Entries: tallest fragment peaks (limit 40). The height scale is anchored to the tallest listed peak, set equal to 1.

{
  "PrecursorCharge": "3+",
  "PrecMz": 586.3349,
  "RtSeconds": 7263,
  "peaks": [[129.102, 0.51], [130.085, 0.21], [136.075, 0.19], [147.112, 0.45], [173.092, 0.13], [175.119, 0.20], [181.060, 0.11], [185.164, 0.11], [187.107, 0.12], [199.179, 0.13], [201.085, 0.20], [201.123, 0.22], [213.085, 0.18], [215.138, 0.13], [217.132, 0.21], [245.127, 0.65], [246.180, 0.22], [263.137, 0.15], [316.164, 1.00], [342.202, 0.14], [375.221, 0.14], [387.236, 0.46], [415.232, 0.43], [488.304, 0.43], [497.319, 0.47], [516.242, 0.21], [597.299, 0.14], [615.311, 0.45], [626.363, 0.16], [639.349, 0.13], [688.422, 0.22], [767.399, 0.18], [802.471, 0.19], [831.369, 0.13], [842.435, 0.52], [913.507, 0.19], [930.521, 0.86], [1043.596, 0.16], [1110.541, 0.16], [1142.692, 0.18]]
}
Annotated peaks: 147.11 y1 +K, 246.18 y2 +V, 375.22 y3 +E, 488.30 y4 +I, 688.42 y6 +TV, 802.47 y7 +N, 930.52 y9 +GA, 1043.60 y10 +I, 201.09 b2 +EA, 615.31 b6, 129.10 y1-H2O, 130.09 y1-NH3, 913.51 y9-NH3, 597.30 b6-H2O, 173.09 a2, 316.16 int PFA, 342.20 int VIE, 415.23 int AVPF
First choice: EAVPFAVIGANTVIEVK, firm
PTMs: none
Formula: C81H133N19O24
Error: +3.3 ppm
Cleavages seen: 10 of 16
Measured neutral mass: 1755.983 Da

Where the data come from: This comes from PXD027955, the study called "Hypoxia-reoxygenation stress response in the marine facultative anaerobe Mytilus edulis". The specimen is from Mytilus edulis. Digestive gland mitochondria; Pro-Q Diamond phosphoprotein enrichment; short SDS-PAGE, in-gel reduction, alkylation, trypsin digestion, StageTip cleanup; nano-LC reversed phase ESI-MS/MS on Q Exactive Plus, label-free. Experimental condition: material: digestive gland mitochondria; extract: phosphoprotein enrichment; treatment: hypoxia-reoxygenation (10 min anoxia, 15 min reoxygenation). Enzyme used for proteolysis: trypsin.